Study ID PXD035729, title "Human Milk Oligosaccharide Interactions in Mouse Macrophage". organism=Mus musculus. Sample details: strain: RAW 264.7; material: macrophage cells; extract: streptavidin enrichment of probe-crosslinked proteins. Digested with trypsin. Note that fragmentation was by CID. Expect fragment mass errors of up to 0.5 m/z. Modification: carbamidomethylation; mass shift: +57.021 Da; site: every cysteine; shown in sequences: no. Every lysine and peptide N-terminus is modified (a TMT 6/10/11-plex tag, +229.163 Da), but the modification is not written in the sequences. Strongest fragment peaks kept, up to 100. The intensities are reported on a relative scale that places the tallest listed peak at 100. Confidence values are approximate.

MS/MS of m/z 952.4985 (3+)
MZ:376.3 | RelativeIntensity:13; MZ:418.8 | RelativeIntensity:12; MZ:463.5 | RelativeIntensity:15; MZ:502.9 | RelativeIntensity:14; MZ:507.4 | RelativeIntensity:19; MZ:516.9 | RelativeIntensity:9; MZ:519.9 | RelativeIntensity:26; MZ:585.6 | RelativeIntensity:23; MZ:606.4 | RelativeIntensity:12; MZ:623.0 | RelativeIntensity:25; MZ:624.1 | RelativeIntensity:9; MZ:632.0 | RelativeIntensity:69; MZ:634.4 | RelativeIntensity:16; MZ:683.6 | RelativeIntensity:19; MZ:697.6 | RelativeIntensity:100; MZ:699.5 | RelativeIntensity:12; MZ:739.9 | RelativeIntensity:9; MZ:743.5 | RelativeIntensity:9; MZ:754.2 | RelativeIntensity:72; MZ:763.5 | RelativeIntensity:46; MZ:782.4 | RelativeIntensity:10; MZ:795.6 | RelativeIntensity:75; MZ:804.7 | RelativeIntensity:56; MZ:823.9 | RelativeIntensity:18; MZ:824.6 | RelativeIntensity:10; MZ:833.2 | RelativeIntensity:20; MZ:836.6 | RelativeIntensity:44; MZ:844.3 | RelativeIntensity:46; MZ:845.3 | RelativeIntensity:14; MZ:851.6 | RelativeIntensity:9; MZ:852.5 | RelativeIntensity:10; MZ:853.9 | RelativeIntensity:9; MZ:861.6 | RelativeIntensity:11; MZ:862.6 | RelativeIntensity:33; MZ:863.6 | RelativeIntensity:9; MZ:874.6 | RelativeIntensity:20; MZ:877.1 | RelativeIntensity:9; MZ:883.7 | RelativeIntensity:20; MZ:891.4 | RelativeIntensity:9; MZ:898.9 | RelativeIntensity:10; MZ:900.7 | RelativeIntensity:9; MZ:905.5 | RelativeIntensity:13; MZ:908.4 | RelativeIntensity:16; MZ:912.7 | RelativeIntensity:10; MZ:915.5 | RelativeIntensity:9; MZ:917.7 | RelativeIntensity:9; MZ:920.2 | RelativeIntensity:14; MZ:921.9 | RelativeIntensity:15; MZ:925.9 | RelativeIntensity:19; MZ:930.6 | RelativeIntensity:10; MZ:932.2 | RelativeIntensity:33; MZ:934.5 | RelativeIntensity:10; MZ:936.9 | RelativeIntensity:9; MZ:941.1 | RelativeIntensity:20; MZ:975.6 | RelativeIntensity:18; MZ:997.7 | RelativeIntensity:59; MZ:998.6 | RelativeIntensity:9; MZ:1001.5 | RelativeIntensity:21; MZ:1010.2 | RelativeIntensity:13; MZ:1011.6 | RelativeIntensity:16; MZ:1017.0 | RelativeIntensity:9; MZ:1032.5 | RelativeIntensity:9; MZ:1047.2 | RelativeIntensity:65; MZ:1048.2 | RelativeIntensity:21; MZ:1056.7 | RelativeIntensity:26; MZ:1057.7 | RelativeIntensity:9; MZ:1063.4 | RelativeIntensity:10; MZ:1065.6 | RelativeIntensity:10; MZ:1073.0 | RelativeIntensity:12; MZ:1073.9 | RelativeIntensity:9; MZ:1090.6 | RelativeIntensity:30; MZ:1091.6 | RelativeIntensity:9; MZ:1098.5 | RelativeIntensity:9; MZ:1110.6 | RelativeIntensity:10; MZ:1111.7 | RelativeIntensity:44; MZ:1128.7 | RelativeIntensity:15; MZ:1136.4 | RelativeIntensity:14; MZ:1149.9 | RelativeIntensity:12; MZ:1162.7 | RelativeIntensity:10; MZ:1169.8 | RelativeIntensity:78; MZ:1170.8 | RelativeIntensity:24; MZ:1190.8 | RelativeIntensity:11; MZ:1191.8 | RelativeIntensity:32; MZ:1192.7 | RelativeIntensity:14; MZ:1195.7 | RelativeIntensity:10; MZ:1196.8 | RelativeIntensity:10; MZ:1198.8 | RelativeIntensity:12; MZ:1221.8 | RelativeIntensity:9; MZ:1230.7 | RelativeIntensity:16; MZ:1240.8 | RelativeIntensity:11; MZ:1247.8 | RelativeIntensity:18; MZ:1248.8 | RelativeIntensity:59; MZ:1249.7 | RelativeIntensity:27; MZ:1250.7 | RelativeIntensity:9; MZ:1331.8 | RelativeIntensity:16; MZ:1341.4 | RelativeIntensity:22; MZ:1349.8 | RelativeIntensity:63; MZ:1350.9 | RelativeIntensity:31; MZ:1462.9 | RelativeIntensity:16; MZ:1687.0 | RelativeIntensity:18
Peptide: LQVEHPVTEMITGTDLVEW(diox)QLR (confidence 85%)
Formula: C123[13C]4H204N31[15N]O40S | Error: -0.0 ppm | Share of listed intensity explained: 52% | Cleavages seen: 14 of 21 | Taxon: Mus musculus | Measured neutral mass: 2854.474 Da
Marked peaks: 418.8 = b5 2+ | 516.9 = b7 2+ | 632.0 = b9 2+ | 634.4 = y4 | 697.6 = b10 2+ | 699.5 = b4 | 754.2 = b11 2+ | 763.5 = y5 | 804.7 = b12 2+ | 833.2 = b13 2+ | 836.6 = b5 | 862.6 = y6 | 863.6 = y6 iso1 | 874.6 = b14-H2O 2+ | 883.7 = b14 2+ | 912.7 = y15 2+ | 932.2 = b15-H2O 2+ | 941.1 = b15 2+ | 975.6 = y7 | 997.7 = b16 2+ | 1047.2 = b17 2+ | 1090.6 = y8 | 1091.6 = y8 iso1 | 1111.7 = b18 2+ | 1191.8 = y9 | 1192.7 = y9 iso1 | 1230.7 = y10-H2O | 1248.8 = y10 | 1249.7 = y10 iso1 | 1341.4 = b21 2+ | 1349.8 = y11 | 1350.9 = y11 iso1 | 1462.9 = y12